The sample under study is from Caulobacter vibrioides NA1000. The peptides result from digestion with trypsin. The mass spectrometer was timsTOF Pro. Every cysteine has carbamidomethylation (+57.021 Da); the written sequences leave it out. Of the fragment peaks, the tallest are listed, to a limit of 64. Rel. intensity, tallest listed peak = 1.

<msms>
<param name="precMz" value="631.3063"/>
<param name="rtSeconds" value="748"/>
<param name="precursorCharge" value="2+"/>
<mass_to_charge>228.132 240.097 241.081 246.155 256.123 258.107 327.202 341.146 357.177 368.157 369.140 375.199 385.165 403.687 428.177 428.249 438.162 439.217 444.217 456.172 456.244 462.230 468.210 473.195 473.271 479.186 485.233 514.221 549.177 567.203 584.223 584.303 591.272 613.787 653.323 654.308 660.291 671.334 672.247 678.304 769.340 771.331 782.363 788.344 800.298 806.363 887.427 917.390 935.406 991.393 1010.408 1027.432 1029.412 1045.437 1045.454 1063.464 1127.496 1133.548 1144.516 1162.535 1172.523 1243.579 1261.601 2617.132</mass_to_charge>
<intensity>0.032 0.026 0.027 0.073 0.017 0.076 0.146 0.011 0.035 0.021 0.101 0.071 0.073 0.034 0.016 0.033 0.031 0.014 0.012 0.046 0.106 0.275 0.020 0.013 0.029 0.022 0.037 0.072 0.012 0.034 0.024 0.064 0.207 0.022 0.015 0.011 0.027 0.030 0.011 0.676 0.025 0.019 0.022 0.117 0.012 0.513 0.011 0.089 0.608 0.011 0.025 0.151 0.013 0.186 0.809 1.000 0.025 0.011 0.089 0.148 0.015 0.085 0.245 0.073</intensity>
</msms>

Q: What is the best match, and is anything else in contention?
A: VVQEQSESEAR
Chance of being right: 99%

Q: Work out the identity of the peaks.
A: 228.132 is int(VQ), 240.097 is int(QE-H2O), 246.155 is y2+, 258.107 is int(QE), 327.202 is b3+, 357.177 is int(VQE), 375.199 is y3+, 403.687 is y7++, 428.249 is a4+, 439.217 is b4-NH3+, 444.217 is y4-H2O+, 456.244 is b4+, 462.230 is y4+, 468.210 is y8++, 473.195 is int(QEQS), 485.233 is int(VQEQ), 584.303 is b5+, 591.272 is y5+, 653.323 is b6-H2O+, 654.308 is b6-NH3+, 660.291 is y6-H2O+, 671.334 is b6+, 678.304 is y6+, 782.363 is b7-H2O+, 806.363 is y7+, 917.390 is y8-H2O+, 935.406 is y8+, 1045.454 is y9-H2O+, 1063.464 is y9+, 1144.516 is y10-H2O+, 1162.535 is y10+, 1261.601 is prec+

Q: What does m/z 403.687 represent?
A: m/z 403.687 is due to y7++, that is, the last 7 residues (QSESEAR), charge 2+.

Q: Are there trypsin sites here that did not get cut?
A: None were missed.

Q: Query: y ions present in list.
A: y2, y3, y4, y5, y6, y7, y8, y9 and y10.

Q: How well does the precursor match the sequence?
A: m/z (calc) = 631.3046; error = +2.7 ppm.